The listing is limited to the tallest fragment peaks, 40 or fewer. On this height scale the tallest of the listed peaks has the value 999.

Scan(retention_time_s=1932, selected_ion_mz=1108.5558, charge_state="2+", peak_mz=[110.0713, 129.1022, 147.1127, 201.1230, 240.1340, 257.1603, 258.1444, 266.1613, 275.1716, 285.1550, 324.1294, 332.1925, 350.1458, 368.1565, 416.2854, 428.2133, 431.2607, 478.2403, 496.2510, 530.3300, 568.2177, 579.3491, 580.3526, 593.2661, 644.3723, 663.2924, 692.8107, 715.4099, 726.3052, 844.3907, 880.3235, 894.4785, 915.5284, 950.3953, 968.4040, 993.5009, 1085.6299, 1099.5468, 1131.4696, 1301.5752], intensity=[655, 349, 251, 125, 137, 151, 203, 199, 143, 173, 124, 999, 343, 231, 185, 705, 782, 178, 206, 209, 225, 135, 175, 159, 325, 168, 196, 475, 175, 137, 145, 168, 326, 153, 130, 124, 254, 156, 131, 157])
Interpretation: ETHKDDGGQYGITVANVVGQK (99%)
PTMs: none
Calculated mass: 2215.0869 Da
Precursor error: +4.6 ppm
Matched intensity: 78%
Bond coverage: 14 of 20
Neutral mass: 2215.097 Da
Annotation: 110.0713 Imm-H; 129.1022 y1-H2O; 147.1127 y1; 201.1230 int TV; 257.1603 y2-H2O; 258.1444 y2-NH3; 266.1613 int HK; 275.1716 y2; 285.1550 int VAN; 332.1925 y3; 350.1458 b3-H2O; 368.1565 b3; 431.2607 y4; 478.2403 b4-H2O; 496.2510 b4; 530.3300 y5; 593.2661 b5-H2O; 644.3723 y6; 692.8107 b13-H2O^2+; 715.4099 y7; 726.3052 b6; 915.5284 y9; 950.3953 b9-H2O; 968.4040 b9; 993.5009 y19^2+; 1085.6299 y11; 1099.5468 prec-H2O^2+; 1131.4696 b10; 1301.5752 b12

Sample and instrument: The sample was taken from Homo sapiens. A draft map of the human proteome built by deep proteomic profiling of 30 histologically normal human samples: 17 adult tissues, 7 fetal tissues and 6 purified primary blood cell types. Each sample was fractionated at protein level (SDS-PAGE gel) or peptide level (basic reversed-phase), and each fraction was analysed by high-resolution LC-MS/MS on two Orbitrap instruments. Sample conditions: clinical group: histologically normal; time: adult; material: heart; extract: basic reversed-phase peptide fractionation; method: basic reversed-phase fractionation, LTQ Orbitrap Velos; fraction: 04. enzyme=trypsin. Peptide fragmentation: HCD.